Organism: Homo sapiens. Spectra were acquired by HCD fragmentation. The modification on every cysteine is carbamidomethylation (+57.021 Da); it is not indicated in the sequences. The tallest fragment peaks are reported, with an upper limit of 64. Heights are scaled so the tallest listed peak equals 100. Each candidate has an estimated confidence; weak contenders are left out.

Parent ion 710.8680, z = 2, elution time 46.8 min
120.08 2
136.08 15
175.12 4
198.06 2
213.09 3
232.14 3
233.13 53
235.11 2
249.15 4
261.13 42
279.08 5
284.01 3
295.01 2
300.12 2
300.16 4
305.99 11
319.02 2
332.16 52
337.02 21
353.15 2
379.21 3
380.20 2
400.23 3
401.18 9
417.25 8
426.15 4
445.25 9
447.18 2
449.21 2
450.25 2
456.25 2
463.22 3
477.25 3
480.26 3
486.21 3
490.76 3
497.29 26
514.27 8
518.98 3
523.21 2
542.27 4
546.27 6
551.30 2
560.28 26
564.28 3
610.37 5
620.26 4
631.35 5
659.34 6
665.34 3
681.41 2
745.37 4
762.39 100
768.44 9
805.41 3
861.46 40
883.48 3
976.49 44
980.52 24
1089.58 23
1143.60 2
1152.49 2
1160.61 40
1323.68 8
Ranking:
1) PYALDVPNTAFGR	confident, 99%
Modifications: none
Monoisotopic mass: 1419.7147 Da
Mass error: +4.8 ppm
Matched intensity: 72%
Backbone bonds with an ion: 12 of 12
Protein: Melanoma inhibitory activity protein 2 (MIA2, Q96PC5)
Organism: Homo sapiens
Order not fixed by the main ion series: none
Fragment matches: {"120.08": "imm(F)", "136.08": "imm(Y)", "175.12": "y1", "232.14": "y2", "233.13": "a2", "235.11": "internal YA", "261.13": "b2", "300.16": "internal ALD", "332.16": "b3", "379.21": "y3", "417.25": "a4", "445.25": "b4", "450.25": "y4", "463.22": "internal YALD", "542.27": "b5-H2O", "551.30": "y5", "560.28": "b5", "631.35": "a6", "659.34": "b6", "665.34": "y6", "745.37": "y7-NH3", "762.39": "y7", "861.46": "y8", "976.49": "y9", "1089.58": "y10", "1160.61": "y11", "1323.68": "y12"}